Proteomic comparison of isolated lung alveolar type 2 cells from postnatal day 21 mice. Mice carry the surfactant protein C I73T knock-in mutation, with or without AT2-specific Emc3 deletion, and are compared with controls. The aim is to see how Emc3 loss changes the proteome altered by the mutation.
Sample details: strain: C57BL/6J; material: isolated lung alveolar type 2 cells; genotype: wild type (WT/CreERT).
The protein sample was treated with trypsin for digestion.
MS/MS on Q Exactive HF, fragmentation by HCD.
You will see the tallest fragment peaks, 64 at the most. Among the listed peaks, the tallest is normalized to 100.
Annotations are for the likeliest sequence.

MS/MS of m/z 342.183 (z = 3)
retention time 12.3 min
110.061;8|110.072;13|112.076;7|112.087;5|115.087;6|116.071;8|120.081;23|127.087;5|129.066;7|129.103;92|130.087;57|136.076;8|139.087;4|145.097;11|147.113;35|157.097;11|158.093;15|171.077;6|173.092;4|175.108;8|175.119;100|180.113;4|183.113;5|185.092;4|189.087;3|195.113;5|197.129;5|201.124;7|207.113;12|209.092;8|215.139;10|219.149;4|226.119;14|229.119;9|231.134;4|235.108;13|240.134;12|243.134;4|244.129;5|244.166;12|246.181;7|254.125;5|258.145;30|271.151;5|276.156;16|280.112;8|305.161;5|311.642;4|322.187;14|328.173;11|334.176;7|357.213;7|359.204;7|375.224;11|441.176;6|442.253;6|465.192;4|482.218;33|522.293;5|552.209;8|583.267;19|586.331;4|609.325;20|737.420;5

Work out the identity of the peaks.
y1 +K 147.113 | y2 +E 276.156 | y3 +V 375.224 | y4 +F 522.293 | y5 +S 609.325 | y6 +K 737.420 | b2 +AT 173.092 | y1-H2O 129.103 | y1-NH3 130.087 | y2-H2O 258.145 | y3-H2O 357.213 | a2 145.097 | int. SFV 334.176 | Imm-F 120.081

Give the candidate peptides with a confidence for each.
ATDKSFVEK
Estimated probability: 99%
Not ruled out: -

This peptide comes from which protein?
Myosin-11 (Myh11, O08638), residues 544 to 552; it is shared, with other genes numbering 2.